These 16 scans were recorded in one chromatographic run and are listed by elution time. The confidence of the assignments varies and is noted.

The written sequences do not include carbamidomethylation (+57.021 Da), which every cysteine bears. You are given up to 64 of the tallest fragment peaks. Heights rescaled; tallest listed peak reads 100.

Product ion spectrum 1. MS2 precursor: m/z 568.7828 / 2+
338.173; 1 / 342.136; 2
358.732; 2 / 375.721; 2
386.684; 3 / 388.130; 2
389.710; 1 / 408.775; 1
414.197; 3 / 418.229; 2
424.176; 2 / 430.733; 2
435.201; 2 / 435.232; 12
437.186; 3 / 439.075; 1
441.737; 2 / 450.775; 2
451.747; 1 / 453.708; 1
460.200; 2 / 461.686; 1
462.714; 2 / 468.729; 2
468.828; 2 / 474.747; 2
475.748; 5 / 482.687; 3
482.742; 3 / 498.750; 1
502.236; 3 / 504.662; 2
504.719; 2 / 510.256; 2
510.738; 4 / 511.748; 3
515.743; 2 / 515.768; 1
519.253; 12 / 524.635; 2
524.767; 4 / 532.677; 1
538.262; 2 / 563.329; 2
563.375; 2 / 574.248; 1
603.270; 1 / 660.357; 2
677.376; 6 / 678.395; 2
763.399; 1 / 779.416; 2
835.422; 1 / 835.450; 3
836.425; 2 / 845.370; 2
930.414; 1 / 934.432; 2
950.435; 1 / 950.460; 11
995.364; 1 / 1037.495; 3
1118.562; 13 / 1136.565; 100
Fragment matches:
ion	m/z
y3 +PYR	435.232
y4 +K	563.329
y5 +N	677.376
y6^2+ +T	389.710
y7 +G	835.450
y7^2+	418.229
y8 +D	950.460
y9 +S	1037.495
y9^2+	519.253
b5	460.200
b6 +N	574.248
y5-NH3	660.357
y9-H2O^2+	510.256
y9-NH3^2+	510.738
precursor	1136.565
Candidates, best first:
1) VSDGTNKPYR 99%
Theoretical neutral mass: 1135.5622 Da; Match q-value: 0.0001; Taxon: Caulobacter vibrioides; Cleavage: one end was not made by the enzyme

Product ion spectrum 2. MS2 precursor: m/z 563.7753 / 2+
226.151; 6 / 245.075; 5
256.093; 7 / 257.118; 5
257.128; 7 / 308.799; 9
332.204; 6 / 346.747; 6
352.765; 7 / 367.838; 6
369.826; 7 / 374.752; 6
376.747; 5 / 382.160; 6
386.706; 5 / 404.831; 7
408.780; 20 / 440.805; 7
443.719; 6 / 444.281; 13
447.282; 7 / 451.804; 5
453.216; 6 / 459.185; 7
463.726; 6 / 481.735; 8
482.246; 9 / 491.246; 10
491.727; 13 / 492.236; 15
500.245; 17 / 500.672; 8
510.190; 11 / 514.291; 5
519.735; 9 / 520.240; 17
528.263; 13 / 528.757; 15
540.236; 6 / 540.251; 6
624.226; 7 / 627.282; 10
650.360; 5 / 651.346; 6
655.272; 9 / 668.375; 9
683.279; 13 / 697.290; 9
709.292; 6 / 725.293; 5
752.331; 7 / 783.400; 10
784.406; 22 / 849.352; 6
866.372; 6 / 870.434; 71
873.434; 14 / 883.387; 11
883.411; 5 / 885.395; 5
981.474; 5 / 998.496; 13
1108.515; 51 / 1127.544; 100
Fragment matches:
ion	m/z
y4	444.281
y6 +SH	668.375
y7 +D	783.400
y8 +S	870.434
y9 +Q	998.496
y10^2+ +G	528.263
b3 +AGQ	257.128
b5 +SD	459.185
b7 +SH	683.279
b9 +LS	883.387
y6-H2O	650.360
y6-NH3	651.346
y9-NH3	981.474
b9-NH3	866.372
Candidates, best first:
1) AGQSDSHLSPK 99%
Theoretical neutral mass: 1125.5415 Da; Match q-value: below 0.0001; Taxon: Caulobacter vibrioides; Cleavage: one end was not made by the enzyme

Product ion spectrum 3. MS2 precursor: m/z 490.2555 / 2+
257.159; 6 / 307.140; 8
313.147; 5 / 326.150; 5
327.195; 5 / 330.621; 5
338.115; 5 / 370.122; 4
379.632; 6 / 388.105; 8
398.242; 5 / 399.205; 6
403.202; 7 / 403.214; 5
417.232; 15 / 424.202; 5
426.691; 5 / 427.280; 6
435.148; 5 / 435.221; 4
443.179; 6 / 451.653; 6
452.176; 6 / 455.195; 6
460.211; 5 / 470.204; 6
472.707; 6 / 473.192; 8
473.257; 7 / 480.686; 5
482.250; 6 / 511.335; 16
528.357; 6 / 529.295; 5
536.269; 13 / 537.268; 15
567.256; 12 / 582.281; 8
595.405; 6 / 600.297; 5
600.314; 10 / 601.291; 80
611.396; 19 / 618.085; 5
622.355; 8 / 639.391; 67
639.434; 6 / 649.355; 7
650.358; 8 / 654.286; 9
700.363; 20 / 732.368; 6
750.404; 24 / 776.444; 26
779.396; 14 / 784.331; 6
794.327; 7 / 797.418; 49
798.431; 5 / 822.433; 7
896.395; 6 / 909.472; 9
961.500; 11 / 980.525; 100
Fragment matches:
ion	m/z
y5	435.221
y6 +T	536.269
y7 +I	649.355
y8 +T	750.404
b4-H2O	313.147
Candidates, best first:
1) ASATITSSGGK 85%
Theoretical neutral mass: 978.4982 Da; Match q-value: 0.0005; Taxon: Caulobacter vibrioides; Cleavage: one end was not made by the enzyme

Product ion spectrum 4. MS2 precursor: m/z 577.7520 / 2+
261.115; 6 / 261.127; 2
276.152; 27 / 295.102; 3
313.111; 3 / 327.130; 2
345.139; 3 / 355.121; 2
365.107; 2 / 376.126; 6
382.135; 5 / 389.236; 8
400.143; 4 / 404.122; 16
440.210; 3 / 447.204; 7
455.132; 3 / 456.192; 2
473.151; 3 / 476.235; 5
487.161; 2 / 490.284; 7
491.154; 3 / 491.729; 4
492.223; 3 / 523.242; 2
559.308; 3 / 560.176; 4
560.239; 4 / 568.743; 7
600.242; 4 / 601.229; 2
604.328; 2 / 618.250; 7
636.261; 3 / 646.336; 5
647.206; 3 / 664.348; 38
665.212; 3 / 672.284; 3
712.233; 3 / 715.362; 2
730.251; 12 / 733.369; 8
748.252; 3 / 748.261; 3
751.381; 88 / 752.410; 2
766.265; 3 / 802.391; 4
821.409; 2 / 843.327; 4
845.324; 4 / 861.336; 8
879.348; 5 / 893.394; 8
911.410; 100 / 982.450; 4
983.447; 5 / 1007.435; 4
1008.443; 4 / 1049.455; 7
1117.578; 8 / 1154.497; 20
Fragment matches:
ion	m/z
y2 +KE	276.152
y3 +L	389.236
y4 +T	490.284
y6 +SS	664.348
y7 +S	751.381
y8 +C	911.410
y9 +A	982.450
y9^2+	491.729
b4	404.122
b5 +S	491.154
b7 +SS	665.212
b8 +T	766.265
b9 +L	879.348
b10 +K	1007.435
y5-H2O	559.308
y6-H2O	646.336
y7-H2O	733.369
y8-H2O	893.394
y8-H2O^2+	447.204
b6-H2O	560.176
b7-H2O	647.206
b8-H2O	748.261
b9-H2O	861.336
a4	376.126
precursor-H2O^2+	568.743
precursor	1154.497
y9 13C	983.447
b10 13C	1008.443
Candidates, best first:
1) DGACSSSTLKE 99%
Theoretical neutral mass: 1153.4921 Da; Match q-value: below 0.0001; Taxon: Caulobacter vibrioides; Cleavage: one end was not made by the enzyme

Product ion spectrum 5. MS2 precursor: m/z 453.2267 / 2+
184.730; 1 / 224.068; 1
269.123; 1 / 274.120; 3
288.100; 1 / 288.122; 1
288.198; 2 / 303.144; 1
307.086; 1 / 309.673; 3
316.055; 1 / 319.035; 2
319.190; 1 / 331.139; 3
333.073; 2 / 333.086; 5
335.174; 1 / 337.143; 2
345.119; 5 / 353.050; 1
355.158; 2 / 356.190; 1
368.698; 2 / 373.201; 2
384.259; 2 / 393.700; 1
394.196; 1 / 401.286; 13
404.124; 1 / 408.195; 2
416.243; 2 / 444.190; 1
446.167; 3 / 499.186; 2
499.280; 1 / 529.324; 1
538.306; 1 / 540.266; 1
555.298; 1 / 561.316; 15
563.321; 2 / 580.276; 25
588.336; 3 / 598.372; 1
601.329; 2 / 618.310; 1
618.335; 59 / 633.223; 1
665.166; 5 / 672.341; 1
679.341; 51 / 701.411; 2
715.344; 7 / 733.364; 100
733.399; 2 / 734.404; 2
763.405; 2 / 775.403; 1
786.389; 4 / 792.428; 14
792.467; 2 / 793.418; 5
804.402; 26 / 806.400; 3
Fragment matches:
ion	m/z
y2 +IR	288.198
y3 +I	401.286
y4 +C	561.316
y5 +G	618.335
y5^2+	309.673
y6 +D	733.364
y7 +A	804.402
b3 +TAD	288.122
y3-NH3	384.259
y6-H2O	715.344
y7-H2O	786.389
y7-H2O^2+	393.700
y7-NH3^2+	394.196
internal CI	274.120
internal DGC	333.086
internal ADGC	404.124
internal DGCI	446.167
Candidates, best first:
1) TADGCIIR 99%
Theoretical neutral mass: 904.4437 Da; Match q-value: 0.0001; Taxon: Caulobacter vibrioides; Cleavage: one end was not made by the enzyme

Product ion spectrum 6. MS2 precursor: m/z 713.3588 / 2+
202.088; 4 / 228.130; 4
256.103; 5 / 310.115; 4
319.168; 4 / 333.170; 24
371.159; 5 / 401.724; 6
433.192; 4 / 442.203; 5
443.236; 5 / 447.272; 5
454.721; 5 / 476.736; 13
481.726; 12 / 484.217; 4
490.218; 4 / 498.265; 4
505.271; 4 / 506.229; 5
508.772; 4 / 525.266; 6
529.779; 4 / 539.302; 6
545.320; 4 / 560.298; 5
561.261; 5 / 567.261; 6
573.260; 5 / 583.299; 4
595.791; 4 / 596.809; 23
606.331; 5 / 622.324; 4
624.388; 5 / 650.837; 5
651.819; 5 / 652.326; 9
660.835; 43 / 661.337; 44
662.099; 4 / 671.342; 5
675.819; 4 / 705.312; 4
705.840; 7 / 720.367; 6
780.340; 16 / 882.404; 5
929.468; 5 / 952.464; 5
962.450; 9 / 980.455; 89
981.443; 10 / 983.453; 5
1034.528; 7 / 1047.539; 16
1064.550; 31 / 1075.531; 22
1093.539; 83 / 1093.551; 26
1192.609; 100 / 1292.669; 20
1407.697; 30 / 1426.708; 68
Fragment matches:
ion	m/z
y10	1034.528
b7	780.340
b9 +TV	980.455
b10 +I	1093.539
b11 +V	1192.609
b11^2+	596.809
b12^2+ +Q	660.835
y10-H2O^2+	508.772
b9-H2O	962.450
b9-H2O^2+	481.726
b10-H2O	1075.531
b12-NH3^2+	652.326
a9	952.464
internal HGHT	433.192
b12^2+ 13C	661.337
Candidates, best first:
1) EYVGHGHTVIVQS 99%
Theoretical neutral mass: 1424.7048 Da; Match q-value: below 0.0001; Taxon: Caulobacter vibrioides; Cleavage: one end was not made by the enzyme

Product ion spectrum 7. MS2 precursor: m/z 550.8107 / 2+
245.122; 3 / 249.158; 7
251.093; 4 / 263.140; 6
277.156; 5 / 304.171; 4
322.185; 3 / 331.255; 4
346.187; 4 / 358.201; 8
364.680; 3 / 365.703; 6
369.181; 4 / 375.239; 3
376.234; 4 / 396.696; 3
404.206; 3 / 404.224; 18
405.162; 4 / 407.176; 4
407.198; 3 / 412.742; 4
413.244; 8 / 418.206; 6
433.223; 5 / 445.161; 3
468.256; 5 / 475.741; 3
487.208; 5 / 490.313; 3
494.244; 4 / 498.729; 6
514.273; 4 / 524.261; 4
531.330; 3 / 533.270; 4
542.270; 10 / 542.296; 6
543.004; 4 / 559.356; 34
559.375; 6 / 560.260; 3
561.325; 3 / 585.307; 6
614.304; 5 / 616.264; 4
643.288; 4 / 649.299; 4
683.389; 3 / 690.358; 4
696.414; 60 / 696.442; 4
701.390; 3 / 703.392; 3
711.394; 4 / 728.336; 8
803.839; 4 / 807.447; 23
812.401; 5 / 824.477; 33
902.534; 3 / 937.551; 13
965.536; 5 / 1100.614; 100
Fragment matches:
ion	m/z
y3 +LSR	375.239
y5 +AL	559.356
y6 +H	696.414
y7 +Q	824.477
y7^2+	412.742
y8 +I	937.551
b2 +YI	277.156
b4 +QH	542.270
y2-NH3	245.122
y7-NH3	807.447
y7-NH3^2+	404.224
b4-H2O	524.261
a2	249.158
precursor-NH3^2+	542.296
Candidates, best first:
1) YIQHALLSR 99%
Theoretical neutral mass: 1099.6138 Da; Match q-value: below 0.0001; Taxon: Caulobacter vibrioides; Cleavage: one end was not made by the enzyme

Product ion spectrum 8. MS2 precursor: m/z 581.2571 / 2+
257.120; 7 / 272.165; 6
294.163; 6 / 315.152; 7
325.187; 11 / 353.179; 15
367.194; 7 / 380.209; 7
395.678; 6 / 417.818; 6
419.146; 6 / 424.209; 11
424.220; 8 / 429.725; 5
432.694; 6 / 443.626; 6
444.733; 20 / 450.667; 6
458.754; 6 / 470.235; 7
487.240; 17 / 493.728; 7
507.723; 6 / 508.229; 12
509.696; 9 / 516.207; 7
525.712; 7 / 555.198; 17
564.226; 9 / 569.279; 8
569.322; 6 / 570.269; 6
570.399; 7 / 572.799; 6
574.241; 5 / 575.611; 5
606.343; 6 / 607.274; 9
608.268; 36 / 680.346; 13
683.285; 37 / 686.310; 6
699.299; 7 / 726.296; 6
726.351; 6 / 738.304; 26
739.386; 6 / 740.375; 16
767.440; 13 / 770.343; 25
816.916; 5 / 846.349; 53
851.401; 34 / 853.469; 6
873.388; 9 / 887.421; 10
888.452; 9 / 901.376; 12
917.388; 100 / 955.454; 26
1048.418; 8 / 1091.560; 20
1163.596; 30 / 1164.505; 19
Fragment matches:
ion	m/z
y4	555.198
y5 +K	683.285
y6 +Y	846.349
y7 +A	917.388
y8 +M	1048.418
b7	851.401
y8-NH3^2+	516.207
Candidates, best first:
1) LMAYKDEYE 99%
Theoretical neutral mass: 1160.5060 Da; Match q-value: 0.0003; Taxon: Caulobacter vibrioides; Cleavage: one end was not made by the enzyme

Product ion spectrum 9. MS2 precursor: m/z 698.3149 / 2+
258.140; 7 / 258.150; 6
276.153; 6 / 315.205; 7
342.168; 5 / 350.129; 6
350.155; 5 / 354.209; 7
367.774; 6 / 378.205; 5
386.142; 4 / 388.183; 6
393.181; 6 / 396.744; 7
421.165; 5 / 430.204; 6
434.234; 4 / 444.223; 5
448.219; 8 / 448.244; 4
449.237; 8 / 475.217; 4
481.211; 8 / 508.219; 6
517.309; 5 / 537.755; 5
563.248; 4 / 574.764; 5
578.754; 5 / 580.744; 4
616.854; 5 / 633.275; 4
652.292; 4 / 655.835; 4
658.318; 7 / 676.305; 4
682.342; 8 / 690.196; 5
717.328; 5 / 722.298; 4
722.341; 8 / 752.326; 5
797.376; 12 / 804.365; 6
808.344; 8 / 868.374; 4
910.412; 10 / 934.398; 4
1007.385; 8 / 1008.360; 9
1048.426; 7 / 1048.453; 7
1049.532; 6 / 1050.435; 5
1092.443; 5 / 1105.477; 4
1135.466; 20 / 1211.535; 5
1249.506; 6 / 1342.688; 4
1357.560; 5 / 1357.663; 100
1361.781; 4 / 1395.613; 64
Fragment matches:
ion	m/z
y2 +EK	276.153
y4 +AT	448.244
y6 +YA	682.342
y8 +VD(k)	934.398
y10 +GG	1048.426
y11 +S	1135.466
b12	1249.506
y2-H2O	258.150
b5-H2O	444.223
precursor	1395.613
Candidates, best first:
1) IFSGGVDYAATEK with a potassium ion in place of a proton (+37.956 Da) (unlocalised) 40%

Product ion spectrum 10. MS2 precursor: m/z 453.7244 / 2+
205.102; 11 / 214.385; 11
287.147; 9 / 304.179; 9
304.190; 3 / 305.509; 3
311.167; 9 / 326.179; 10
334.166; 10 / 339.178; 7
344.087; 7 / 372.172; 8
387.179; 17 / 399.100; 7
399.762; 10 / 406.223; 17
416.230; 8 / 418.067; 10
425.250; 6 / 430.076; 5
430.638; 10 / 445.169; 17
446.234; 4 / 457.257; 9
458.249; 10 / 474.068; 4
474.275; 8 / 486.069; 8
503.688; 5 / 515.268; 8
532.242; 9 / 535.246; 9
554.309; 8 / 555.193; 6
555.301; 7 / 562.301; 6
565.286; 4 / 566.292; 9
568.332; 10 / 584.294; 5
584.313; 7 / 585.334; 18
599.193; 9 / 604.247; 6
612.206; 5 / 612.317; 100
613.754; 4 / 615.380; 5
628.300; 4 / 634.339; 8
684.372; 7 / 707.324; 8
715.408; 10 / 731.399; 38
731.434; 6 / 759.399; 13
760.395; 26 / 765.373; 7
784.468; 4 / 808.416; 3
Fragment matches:
ion	m/z
b2 +FR	304.179
b4 +GP	458.249
b5 +P	555.301
b6 +G	612.317
b7 +F	759.399
b2-NH3	287.147
a7	731.399
Candidates, best first:
1) FRGPPGFE 95%
Theoretical neutral mass: 905.4396 Da; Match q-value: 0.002; Taxon: Caulobacter vibrioides; Cleavage: one end was not made by the enzyme

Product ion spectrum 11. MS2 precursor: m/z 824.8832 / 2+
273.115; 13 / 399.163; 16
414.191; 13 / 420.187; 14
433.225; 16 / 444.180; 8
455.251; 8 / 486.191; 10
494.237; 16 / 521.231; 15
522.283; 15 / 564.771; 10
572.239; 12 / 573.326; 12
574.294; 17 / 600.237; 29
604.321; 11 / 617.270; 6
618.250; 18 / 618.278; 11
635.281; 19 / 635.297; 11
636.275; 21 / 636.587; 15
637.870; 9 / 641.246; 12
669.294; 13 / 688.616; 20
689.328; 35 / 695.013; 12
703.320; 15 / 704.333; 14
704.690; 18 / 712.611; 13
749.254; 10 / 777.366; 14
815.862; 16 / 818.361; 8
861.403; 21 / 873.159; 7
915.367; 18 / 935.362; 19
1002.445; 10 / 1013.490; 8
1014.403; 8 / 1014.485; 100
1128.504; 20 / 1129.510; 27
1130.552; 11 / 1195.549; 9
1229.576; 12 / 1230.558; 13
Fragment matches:
ion	m/z
y6	574.294
y7 +D	689.328
y8 +Q(deam)	818.361
y10 +PV	1014.485
y11^2+ +N	564.771
y12 +T	1229.576
b3 +SGQ	273.115
b4 +F	420.187
b5 +T	521.231
b6 +N	635.281
b6-H2O	617.270
b6-NH3	618.250
b11-H2O	1128.504
precursor-H2O^2+	815.862
b11-H2O 13C	1129.510
Candidates, best first:
1) SGQFTNPVQ(deam)DAADAAR 90%
Theoretical neutral mass: 1647.7489 Da; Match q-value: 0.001; Taxon: Caulobacter vibrioides

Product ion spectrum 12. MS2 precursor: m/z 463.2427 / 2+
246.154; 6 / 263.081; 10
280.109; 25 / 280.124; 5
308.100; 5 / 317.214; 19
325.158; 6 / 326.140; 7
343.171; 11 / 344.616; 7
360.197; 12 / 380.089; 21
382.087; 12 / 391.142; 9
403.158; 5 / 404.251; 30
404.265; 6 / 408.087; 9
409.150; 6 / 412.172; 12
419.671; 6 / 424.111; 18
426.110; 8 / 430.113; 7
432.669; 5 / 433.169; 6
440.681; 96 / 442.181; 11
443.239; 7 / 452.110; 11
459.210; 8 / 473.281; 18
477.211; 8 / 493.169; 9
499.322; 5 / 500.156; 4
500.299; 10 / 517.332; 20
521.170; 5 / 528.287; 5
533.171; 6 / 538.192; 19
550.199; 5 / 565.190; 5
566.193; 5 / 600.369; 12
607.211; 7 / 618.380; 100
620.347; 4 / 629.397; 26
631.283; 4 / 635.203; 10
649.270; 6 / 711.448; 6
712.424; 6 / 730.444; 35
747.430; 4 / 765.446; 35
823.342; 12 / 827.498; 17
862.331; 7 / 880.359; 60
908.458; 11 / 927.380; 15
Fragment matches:
ion	m/z
y3 +GLK	317.214
y4 +S	404.251
y5 +L	517.332
y6 +T	618.380
y7 +F	765.446
b3 +CFT	409.150
y5-H2O	499.322
y5-NH3	500.299
y6-H2O	600.369
y7-H2O	747.430
b3-H2O	391.142
a2	280.109
Candidates, best first:
1) CFTLSGLK 99%
Theoretical neutral mass: 924.4739 Da; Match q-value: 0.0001; Taxon: Caulobacter vibrioides; Cleavage: one end was not made by the enzyme

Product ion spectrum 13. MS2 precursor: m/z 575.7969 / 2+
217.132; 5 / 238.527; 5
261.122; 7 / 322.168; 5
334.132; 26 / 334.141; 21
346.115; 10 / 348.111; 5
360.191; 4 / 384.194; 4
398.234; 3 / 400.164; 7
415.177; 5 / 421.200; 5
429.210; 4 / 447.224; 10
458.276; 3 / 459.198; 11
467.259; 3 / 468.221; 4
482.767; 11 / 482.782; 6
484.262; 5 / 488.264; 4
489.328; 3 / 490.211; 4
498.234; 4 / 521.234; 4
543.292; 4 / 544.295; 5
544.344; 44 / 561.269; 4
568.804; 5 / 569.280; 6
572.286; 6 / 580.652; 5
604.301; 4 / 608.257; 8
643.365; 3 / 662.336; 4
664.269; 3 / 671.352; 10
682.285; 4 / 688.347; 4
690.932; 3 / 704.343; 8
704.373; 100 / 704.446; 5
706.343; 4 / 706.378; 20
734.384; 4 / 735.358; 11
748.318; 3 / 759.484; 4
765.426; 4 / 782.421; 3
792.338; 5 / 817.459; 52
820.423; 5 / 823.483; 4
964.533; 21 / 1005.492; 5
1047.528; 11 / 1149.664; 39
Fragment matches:
ion	m/z
y5	544.344
y6 +C	704.373
y7 +I	817.459
y8 +F	964.533
y8^2+	482.767
b3 +DAF	334.141
b4 +I	447.224
b6 +CG	664.269
b7 +Q	792.338
b4-H2O	429.210
internal CGQ	346.115
internal ICGQ	459.198
Candidates, best first:
1) DAFICGQLVK 99%
Theoretical neutral mass: 1149.5852 Da; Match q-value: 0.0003; Taxon: Caulobacter vibrioides; Cleavage: one end was not made by the enzyme

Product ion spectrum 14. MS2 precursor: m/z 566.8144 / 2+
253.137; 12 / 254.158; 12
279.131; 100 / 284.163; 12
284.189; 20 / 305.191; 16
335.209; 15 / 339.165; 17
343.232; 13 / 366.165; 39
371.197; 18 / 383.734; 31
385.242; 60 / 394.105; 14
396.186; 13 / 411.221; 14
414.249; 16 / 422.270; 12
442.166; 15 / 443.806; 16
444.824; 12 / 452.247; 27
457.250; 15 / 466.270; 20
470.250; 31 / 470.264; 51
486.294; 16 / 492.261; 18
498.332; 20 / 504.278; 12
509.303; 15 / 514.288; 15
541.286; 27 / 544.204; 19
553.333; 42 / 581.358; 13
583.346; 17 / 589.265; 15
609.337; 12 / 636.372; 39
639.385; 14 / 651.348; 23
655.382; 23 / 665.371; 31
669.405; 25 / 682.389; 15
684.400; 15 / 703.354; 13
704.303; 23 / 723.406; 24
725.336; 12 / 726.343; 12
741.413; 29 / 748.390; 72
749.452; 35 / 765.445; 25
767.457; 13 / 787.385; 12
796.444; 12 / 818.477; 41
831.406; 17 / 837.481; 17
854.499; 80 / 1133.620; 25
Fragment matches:
ion	m/z
y2 +PY	279.131
y3 +S	366.165
y7	748.390
b4	385.242
b6 +PA	553.333
b8 +TI	767.457
b9 +S	854.499
b7-H2O	636.372
b8-H2O	749.452
Candidates, best first:
1) LGLTPATISPY 65%

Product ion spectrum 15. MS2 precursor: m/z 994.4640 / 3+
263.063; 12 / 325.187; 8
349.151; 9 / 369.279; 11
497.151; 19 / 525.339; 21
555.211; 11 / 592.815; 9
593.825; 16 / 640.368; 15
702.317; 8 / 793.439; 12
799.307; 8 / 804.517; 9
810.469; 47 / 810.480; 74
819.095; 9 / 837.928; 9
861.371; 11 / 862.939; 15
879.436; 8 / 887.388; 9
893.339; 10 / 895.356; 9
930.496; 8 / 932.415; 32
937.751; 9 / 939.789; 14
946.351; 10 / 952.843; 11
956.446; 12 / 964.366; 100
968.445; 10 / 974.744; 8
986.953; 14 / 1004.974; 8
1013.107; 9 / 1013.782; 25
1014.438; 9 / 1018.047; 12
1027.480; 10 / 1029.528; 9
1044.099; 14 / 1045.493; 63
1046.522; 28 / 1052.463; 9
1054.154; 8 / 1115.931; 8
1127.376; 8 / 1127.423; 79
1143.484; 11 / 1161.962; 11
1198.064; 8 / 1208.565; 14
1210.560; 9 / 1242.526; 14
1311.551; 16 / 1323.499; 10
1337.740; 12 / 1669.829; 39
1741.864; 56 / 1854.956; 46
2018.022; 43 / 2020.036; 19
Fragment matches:
ion	m/z
y4	497.151
y8	964.366
y9 +Y	1127.423
y11 +AI	1311.551
b5	525.339
b6 +D	640.368
b8 +GI	810.469
b17	1741.864
b18 +I	1854.956
b19 +Y	2018.022
y8-H2O	946.351
b8-NH3	793.439
internal PLN	325.187
internal NYA	349.151
Candidates, best first:
1) VALLQDGIPLNDSGNYAIYPNQQM(ox)DSE 90%
Theoretical neutral mass: 2980.3760 Da; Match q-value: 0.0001; Taxon: Caulobacter vibrioides; Cleavage: one end was not made by the enzyme

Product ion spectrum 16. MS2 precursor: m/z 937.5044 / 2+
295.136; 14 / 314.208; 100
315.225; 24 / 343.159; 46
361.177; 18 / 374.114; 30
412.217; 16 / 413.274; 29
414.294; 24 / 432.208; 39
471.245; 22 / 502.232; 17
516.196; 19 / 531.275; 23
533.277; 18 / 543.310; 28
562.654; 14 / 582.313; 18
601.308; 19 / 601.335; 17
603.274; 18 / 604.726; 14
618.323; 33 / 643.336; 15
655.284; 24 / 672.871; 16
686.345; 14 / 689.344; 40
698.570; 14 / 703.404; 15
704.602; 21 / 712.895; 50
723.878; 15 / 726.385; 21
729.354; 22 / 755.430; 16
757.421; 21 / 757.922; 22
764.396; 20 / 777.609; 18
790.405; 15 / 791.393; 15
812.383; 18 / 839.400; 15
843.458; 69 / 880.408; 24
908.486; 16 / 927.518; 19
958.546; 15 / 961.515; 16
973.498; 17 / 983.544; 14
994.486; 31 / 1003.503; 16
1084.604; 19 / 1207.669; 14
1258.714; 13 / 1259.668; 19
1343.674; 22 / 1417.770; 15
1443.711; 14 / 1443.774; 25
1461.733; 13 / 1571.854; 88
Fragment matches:
ion	m/z
y4	361.177
y5 +A	432.208
y6 +V	531.275
y8 +GT	689.344
y9 +T	790.405
y16	1461.733
b3 +TVI	314.208
b4 +V	413.274
b8	843.458
b11 +AGL	1084.604
y4-H2O	343.159
y16-H2O	1443.711
internal PADFA	502.232
Candidates, best first:
1) TVIVPADFAGLTGTVAGVGE 85%
Theoretical neutral mass: 1872.9833 Da; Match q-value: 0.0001; Taxon: Caulobacter vibrioides; Cleavage: one end was not made by the enzyme

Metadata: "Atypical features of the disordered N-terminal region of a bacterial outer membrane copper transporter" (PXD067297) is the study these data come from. organism=Caulobacter vibrioides NA1000. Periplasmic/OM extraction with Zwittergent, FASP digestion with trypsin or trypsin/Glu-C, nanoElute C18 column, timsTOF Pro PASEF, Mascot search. Sample details: strain: NA1000; medium: PYE. Protease for the digest: trypsin. Instrument: timsTOF Pro.